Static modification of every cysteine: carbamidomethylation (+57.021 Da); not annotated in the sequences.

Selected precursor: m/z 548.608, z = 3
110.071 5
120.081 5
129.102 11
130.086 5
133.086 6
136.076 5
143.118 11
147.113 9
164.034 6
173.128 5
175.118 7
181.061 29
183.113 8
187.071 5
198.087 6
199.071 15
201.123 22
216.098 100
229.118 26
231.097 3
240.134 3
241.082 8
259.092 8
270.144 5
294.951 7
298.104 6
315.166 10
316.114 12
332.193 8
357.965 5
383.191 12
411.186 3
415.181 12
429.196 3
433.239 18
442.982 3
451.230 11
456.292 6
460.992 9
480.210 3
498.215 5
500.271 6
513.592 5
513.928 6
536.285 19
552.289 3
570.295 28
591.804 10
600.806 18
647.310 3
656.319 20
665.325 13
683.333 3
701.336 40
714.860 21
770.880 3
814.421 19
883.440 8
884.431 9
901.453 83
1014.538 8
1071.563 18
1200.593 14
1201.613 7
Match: SQVEEGLSIMHTGQK
Match probability: 0.99
Bonds covered: 12 of 14
Neutral mass: 1642.802 Da
Order not fixed by the main ion series: S1-Q2, G13-Q14
Fragment assignments: 110.071 = H immonium, 129.102 = y1-H2O, 130.086 = y1-NH3, 147.113 = y1, 173.128 = internal-LS-CO, 183.113 = internal-LS-H2O, 187.071 = internal-EG, 198.087 = b2-H2O, 199.071 = b2-NH3, 201.123 = internal-LS, 216.098 = b2, 229.118 = internal-VE, 231.097 = internal-EE-CO, 241.082 = internal-EE-H2O, 259.092 = internal-EE, 298.104 = internal-EEG-H2O, 315.166 = b3, 316.114 = internal-EEG, 332.193 = y3, 415.181 = internal-VEEG, 429.196 = internal-EEGL, 433.239 = y4, 451.230 = y8(2+), 536.285 = y10(2+), 552.289 = y5-H2O, 570.295 = y5, 591.804 = y11-H2O(2+), 600.806 = y11(2+), 656.319 = y12-H2O(2+), 665.325 = y12(2+), 683.333 = y6-H2O, 701.336 = y6, 714.860 = y13(2+), 814.421 = y7, 883.440 = y8-H2O, 884.431 = y8-NH3, 901.453 = y8, 1014.538 = y9, 1071.563 = y10, 1200.593 = y11

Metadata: Organism: Homo sapiens. Fragmentation was carried out by HCD.